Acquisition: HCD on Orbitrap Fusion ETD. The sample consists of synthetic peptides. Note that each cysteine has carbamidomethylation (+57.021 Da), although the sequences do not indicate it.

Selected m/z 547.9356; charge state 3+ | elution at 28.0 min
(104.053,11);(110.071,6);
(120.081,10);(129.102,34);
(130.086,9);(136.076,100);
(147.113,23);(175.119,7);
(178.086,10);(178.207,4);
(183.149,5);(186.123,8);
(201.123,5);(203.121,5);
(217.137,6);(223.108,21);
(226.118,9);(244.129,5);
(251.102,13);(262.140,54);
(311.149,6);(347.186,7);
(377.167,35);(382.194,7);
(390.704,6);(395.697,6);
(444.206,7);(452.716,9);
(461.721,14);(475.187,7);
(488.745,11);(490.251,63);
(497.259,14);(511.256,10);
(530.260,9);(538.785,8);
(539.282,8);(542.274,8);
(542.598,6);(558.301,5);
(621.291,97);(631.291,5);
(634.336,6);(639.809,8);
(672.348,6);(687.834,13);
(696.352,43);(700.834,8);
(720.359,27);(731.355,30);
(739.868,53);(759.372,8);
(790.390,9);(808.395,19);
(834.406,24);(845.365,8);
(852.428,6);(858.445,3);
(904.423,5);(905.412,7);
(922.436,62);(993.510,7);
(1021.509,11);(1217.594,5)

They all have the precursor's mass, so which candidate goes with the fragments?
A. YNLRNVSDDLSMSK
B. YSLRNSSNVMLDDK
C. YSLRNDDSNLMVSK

YSLRNSSNVMLDDK, labeled B.

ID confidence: 0.99
Fragment annotation: 104.053 immonium M, 129.102 y1-H2O, 130.086 y1-NH3, 136.076 immonium Y, 147.113 y1, 201.123 internal SL, 223.108 a2, 244.129 y2-H2O, 251.102 b2, 262.140 y2, 311.149 y5++, 377.167 y3, 395.697 b7-H2O++, 452.716 b8-H2O++, 461.721 b8++, 475.187 internal MLDD, 490.251 y4, 511.256 b9++, 621.291 y5, 631.291 y11-NH3++, 634.336 b5, 639.809 y11++, 687.834 y12-NH3++, 696.352 y12++, 720.359 y6, 731.355 y13-NH3++, 739.868 y13++, 790.390 b7-H2O, 808.395 b7, 834.406 y7, 904.423 b8-H2O, 905.412 b8-NH3, 922.436 b8, 993.510 a9, 1021.509 b9